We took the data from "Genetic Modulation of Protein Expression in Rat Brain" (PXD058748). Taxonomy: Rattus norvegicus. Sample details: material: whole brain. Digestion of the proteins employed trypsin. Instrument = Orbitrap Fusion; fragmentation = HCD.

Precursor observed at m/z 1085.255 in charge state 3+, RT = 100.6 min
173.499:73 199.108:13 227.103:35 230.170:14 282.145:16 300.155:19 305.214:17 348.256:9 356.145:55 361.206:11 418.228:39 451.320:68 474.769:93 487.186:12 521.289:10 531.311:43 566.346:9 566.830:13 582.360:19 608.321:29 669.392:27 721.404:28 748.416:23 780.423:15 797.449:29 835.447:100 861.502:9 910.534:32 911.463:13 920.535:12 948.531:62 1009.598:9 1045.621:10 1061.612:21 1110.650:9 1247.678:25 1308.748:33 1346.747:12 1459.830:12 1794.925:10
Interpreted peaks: 451.320 y1 +K(+304.21); 582.360 y2 +M; 669.392 y3 +S; 797.449 y4 +Q; 910.534 y5 +L; 1009.598 y6 +V; 1110.650 y7 +T; 1308.748 y9 +PT; 1794.925 y13; 521.289 b2 +(+304.21)-TD; 608.321 b3 +S; 721.404 b4 +I; 835.447 b5 +N; 948.531 b6 +I; 1061.612 b7 +L; 1247.678 b9 +AD; 1346.747 b10 +V; 1459.830 b11 +L; 780.423 y4-NH3; 920.535 a6; 199.108 internal-PT; 227.103 internal-PE; 300.155 internal-LAD; 356.145 internal-PEE; 487.186 internal-PEEM; 305.214 cleaved tag
Best match: (+304.21)-TDSINILADVLPEEMPTTVLQSMK(+304.21) (almost certain, 99%)
PTMs: a TMTpro tag on the N-terminus and a TMTpro tag on K24 | Calculated mass: 3252.7482 Da | Intensity explained: 65% | Cleavages seen: 17 of 23 | Protein: Striatin-interacting protein 1 (Strip1, G3V8E2) | Position in protein: 594-617 | Organism: Rattus norvegicus | Precursor neutral mass: 3252.743 Da | Order taken from the database: T1-D2, A8-D9, P12-M15, P16-T17